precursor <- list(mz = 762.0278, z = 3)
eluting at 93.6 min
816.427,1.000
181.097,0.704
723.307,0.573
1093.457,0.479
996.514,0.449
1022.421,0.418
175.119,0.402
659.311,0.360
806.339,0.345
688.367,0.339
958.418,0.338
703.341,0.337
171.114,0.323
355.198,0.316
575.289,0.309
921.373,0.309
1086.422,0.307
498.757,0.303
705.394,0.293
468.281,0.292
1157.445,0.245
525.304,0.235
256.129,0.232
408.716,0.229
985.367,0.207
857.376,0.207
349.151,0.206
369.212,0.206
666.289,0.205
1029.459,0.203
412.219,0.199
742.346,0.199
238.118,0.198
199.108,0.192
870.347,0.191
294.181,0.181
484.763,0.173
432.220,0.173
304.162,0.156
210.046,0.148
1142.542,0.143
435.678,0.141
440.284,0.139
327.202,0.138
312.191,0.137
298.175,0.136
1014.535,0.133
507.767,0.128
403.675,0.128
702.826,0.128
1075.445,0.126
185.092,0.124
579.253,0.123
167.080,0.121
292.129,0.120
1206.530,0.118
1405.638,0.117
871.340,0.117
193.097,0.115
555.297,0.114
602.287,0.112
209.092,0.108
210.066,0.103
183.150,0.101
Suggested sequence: IPSAVGYQPTLATDM[Oxidation]GSM[Oxidation]QER
ID confidence: 98%
Chemical formula: C95H154N26O35S2
Precursor mass error: +4.6 ppm
Share of listed intensity explained: 62%
Backbone bonds with an ion: 17 of 20
Source protein: ATP synthase subunit beta, mitochondrial (atp-2, P46561)
Protein's organism: Caenorhabditis elegans
Measured neutral mass: 2283.062 Da
Order taken from the database: I1-S3, P9-T10
Explained peaks: [(175.12, "y1"), (183.15, "a2"), (238.12, "internal-PSA-18"), (256.13, "internal-PSA"), (294.18, "internal-PTL-18"), (298.18, "b3"), (304.16, "y2"), (312.19, "internal-PTL"), (349.15, "internal-GYQ"), (355.20, "internal-PSAV"), (369.21, "b4"), (403.68, "y7-64(2+)"), (412.22, "internal-PSAVG"), (432.22, "y3"), (435.68, "y7(2+)"), (440.28, "a5"), (468.28, "b5"), (525.30, "b6"), (579.25, "y4"), (602.29, "y5-64"), (659.31, "y6-64"), (666.29, "y5"), (688.37, "b7"), (723.31, "y6"), (816.43, "b8"), (870.35, "y7"), (921.37, "y8-64"), (958.42, "y17(2+)"), (985.37, "y8"), (996.51, "b10-18"), (1014.54, "b10"), (1022.42, "y9-64"), (1086.42, "y9"), (1093.46, "y10-64"), (1157.45, "y10")]

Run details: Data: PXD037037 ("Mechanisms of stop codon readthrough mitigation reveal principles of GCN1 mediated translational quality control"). Organisms in this study: Caenorhabditis elegans and Homo sapiens. The digestion used trypsin. The instrument was Q Exactive HF, and the fragmentation method was HCD.